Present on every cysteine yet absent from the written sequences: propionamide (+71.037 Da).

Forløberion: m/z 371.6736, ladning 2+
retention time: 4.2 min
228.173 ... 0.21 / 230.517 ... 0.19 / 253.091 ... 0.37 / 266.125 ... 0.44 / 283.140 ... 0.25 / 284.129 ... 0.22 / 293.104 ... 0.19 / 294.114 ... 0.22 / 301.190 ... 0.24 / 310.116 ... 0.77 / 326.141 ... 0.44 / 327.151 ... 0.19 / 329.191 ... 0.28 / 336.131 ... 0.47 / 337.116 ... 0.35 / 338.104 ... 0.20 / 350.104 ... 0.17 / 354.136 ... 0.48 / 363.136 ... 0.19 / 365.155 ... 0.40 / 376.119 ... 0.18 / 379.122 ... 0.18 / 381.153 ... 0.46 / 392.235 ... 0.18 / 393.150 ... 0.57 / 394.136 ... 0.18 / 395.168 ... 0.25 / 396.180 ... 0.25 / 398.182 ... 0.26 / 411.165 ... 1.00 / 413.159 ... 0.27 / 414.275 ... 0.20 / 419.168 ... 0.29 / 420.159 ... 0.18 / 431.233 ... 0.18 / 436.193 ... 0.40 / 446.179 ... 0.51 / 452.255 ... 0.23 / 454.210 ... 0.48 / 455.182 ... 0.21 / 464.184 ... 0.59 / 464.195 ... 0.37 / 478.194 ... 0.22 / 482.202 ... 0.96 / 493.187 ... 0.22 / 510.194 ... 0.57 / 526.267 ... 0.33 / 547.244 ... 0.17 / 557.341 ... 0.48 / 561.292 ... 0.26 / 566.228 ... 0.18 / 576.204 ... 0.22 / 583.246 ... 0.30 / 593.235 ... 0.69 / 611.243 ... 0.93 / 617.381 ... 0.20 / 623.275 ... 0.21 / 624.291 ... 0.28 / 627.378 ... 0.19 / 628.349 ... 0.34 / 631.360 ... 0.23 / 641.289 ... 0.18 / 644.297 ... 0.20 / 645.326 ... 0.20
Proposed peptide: TDHGAEI (99%)
PTMs: none | Matched intensity: 45% | Protein: Microtubule-associated protein tau (MAPT, P10636) | Specificity: one end was not made by the enzyme | Order taken from the database: none
Ion assignments: 266.125 int(HGA) | 310.116 int(DHG) | 326.141 a3 | 336.131 b3-18 | 354.136 b3 | 381.153 int(DHGA) | 393.150 b4-18 | 395.168 int(HGAE) | 411.165 b4 | 454.210 a5 | 464.184 b5-18 | 482.202 b5 | 526.267 y5 | 583.246 a6 | 593.235 b6-18 | 611.243 b6 | 623.275 y6-18 | 641.289 y6

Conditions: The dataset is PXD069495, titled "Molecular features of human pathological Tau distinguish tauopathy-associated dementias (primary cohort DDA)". The sample was taken from Homo sapiens. Recorded for this sample: material: cerebral cortex; clinical group: Alzheimer disease; extract: sarkosyl-insoluble fraction. Enzyme used for proteolysis: trypsin. Measurements were performed with timsTOF Pro as the instrument.